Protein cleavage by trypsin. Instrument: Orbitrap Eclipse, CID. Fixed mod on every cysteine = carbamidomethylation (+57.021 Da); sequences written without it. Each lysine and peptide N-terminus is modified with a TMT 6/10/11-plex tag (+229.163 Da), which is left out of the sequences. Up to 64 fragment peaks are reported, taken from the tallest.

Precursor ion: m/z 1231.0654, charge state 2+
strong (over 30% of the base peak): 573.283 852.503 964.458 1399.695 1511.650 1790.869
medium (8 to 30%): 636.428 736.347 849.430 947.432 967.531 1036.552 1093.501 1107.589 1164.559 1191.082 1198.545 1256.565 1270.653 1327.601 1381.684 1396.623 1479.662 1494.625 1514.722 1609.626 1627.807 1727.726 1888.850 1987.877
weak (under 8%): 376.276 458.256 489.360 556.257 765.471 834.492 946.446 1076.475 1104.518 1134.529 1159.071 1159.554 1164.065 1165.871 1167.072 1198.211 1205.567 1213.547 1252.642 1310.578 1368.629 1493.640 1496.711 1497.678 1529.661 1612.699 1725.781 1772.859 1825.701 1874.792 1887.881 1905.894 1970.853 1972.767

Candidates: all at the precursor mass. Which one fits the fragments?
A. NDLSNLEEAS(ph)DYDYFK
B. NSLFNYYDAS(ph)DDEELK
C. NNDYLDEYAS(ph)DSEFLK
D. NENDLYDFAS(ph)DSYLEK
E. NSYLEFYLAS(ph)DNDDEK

Result: C, NNDYLDEYAS(ph)DSEFLK. For the b and y ions, the match counts are 1 for A, 4 for B, 24 for C, 3 for D and 5 for E.

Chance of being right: 99%
Fragment matches:
376.28: y1
458.26: b2
489.36: y2
556.26: b3-NH3
573.28: b3
636.43: y3
736.35: b4
765.47: y4
834.49: y5-H2O
849.43: b5
852.50: y5
946.45: b6-H2O
947.43: b6-NH3
964.46: b6
967.53: y6
1036.55: y7-H3PO4
1076.48: b7-NH3
1093.50: b7
1107.59: y8-H3PO4
1134.53: y7
1205.57: y8
1256.57: b8
1270.65: y9-H3PO4
1310.58: b9-NH3
1327.60: b9
1368.63: y9
1396.62: b10-H3PO4
1399.70: y10-H3PO4
1479.66: y10-H2O
1497.68: y10
1511.65: b11-H3PO4
1514.72: y11-H3PO4
1609.63: b11
1612.70: y11
1627.81: y12-H3PO4
1725.78: y12
1727.73: b13-H3PO4
1790.87: y13-H3PO4
1825.70: b13
1874.79: b14-H3PO4
1888.85: y13
1905.89: y14-H3PO4
1972.77: b14
1987.88: b15-H3PO4